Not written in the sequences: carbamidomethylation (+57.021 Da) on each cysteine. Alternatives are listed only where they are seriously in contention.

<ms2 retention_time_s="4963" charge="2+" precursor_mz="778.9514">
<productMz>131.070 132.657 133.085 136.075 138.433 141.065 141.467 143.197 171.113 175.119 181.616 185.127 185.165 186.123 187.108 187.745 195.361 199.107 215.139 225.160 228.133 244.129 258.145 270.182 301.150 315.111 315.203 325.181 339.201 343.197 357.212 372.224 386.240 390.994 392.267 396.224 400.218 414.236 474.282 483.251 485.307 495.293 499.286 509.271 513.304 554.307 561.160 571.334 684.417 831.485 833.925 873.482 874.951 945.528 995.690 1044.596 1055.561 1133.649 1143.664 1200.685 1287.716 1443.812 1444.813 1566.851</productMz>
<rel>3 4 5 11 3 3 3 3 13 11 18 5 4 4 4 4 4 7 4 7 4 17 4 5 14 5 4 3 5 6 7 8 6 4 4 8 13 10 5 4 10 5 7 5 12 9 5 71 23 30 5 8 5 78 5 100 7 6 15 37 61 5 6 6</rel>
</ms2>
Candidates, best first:
1) IGVSGVVNFLPWLR | secure
Theoretical neutral mass: 1555.8875 Da | Cleavages seen: 12 of 13 | Protein: Cytochrome P450 306a1 (phtm, Q9VWR5) | Position in protein: 235-248 | Protein's organism: Drosophila melanogaster | Observed mass: 1555.888 Da | Cleavage: one end was not made by the enzyme | Stretches of unproven order: W12-L13
Peak labels:
mz,ion
171.113,b2
175.119,y1
187.108,int VS
244.129,int GVS
270.182,b3
301.150,int GVSG
339.201,b4-18
343.197,int VSGV
357.212,b4
386.240,a5
396.224,b5-18
414.236,b5
474.282,y3
485.307,a6
495.293,b6-18
513.304,b6
554.307,y4-17
571.334,y4
684.417,y5
831.485,y6
873.482,b9
945.528,y7
1044.596,y8
1143.664,y9
1200.685,y10
1287.716,y11
1443.812,y13
1444.813,y13 13C

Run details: Sampled organism(s): Drosophila melanogaster. Conditions of this sample: material: ovary; extract: streptavidin-enriched biotinylated peptides. enzyme=trypsin. MS2 spectra: HCD, acquired on Orbitrap Eclipse.